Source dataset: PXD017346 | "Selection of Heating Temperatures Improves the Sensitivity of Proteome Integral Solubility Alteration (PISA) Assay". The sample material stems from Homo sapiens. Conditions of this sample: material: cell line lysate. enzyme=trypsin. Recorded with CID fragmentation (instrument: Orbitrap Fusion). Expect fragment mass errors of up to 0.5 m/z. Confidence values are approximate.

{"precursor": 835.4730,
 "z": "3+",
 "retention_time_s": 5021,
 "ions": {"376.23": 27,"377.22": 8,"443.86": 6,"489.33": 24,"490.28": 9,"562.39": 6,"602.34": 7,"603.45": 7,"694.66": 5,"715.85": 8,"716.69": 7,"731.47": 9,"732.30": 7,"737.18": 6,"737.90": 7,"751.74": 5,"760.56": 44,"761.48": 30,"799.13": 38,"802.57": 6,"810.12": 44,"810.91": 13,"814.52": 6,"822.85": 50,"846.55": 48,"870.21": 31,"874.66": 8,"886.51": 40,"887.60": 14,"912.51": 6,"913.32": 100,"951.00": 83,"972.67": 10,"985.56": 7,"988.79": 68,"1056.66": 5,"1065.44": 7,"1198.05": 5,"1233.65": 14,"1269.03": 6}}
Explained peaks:
376.23  y(1)
377.22  y(1) iso1
443.86  y(5)²⁺
562.39  y(2)
602.34  y(8)²⁺
715.85  b(11)-H2O²⁺
760.56  b(12)²⁺
810.12  b(13)²⁺
814.52  y(12)-H2O²⁺
886.51  y(5)
887.60  y(5) iso1
985.56  y(6)
1056.66  y(7)
Suggested sequence: (tmt)-LLC(cam)GADLLESFAVPNLWK(tmt)
ID confidence: high
Other possibilities: none
Formula: C111[13C]8H188N24[15N]2O30S; Calculated monoisotopic mass: 2503.3914 Da; Error: +2.3 ppm; Bond coverage: 6 of 17; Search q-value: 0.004; From protein: Nicotinamide/nicotinic acid mononucleotide adenylyltransferase 1 (NMNAT1, Q9HAN9); Location: 153-170; Observed mass: 2503.397 Da; Residues whose order the peaks leave open: L1-S10, P14-L16